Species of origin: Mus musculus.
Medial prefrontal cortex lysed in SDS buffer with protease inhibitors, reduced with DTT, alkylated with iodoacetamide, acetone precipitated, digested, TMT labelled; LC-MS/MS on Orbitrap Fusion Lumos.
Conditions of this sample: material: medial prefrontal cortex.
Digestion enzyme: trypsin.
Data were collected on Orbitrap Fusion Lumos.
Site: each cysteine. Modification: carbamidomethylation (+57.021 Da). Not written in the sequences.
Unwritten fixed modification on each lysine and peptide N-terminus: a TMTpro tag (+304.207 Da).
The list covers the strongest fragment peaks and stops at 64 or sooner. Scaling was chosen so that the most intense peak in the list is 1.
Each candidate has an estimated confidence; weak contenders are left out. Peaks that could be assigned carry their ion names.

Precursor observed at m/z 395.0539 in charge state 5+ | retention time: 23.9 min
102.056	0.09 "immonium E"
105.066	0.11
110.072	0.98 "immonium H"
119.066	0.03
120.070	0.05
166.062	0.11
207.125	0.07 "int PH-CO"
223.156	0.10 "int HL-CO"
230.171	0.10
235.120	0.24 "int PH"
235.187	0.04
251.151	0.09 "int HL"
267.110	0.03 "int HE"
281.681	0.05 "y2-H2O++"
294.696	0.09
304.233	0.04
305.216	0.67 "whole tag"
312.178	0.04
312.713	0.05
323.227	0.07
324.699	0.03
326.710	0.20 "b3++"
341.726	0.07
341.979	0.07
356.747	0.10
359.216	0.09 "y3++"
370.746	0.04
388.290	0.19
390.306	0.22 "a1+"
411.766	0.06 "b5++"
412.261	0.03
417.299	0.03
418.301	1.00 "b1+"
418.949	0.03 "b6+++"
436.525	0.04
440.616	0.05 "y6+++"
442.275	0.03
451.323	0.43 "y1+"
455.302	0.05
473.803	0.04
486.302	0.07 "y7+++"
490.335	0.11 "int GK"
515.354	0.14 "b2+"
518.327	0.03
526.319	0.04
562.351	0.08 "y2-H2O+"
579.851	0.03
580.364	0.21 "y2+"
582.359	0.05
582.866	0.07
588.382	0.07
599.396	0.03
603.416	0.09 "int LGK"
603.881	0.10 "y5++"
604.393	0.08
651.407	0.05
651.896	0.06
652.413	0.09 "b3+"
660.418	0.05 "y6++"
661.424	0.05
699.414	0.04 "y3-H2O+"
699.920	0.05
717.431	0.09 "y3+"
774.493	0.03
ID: LPHLGKHEK
Est. probability: 0.99
Mods: only the fixed ones
Mass error: +4.3 ppm
Share of listed intensity explained: 72%
Cleavages seen: 8 of 8
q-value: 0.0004
Protein: Creatine kinase B-type (Ckb, Q04447)
Species: Mus musculus
Order not fixed by the main ion series: none